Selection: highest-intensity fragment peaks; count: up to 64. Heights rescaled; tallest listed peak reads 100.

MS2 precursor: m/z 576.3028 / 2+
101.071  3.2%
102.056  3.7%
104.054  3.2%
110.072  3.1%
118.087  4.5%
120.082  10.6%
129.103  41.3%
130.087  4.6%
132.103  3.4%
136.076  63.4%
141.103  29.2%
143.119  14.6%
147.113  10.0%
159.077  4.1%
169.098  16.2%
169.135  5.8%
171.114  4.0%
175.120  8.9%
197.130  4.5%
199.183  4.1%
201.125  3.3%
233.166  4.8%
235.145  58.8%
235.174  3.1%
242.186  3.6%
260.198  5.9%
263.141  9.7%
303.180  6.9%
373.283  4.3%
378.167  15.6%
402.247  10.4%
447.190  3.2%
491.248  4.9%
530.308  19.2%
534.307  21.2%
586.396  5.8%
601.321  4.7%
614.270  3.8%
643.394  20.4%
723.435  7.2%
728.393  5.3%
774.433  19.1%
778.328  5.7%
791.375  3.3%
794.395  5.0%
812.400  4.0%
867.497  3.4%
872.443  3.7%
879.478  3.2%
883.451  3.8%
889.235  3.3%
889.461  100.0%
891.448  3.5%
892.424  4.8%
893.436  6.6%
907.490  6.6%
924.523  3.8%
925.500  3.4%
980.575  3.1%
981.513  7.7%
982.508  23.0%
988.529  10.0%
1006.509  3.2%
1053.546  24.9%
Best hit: YVDMLQVGAR (0.99)
Modifications: none; Chemical formula: C50H82N14O15S; Calculated monoisotopic mass: 1150.5805 Da; Error: +9.2 ppm; Intensity explained: 48%; Backbone bonds with an ion: 8 of 9; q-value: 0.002; Neutral mass: 1150.591 Da
Annotation:
- 175.120: y1
- 303.180: y3
- 402.247: y4
- 530.308: y5
- 643.394: y6
- 774.433: y7
- 889.461: y8
- 988.529: y9
- 263.141: b2
- 378.167: b3
- 235.145: a2
- 101.071: Imm-Q
- 104.054: Imm-M
- 136.076: Imm-Y

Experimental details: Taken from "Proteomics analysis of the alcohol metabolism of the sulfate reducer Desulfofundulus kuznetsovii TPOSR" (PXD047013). In terms of species, the sample is from Desulfofundulus sp. TPOSR. Sample conditions: strain: TPOSR (DSM 110707); genome: GCF_011393055.1; material: cells; treatment: methanol (20 mM) as electron donor; time: mid-exponential phase. The digest was prepared with trypsin. MS2 spectra: HCD, acquired on Orbitrap Exploris 480.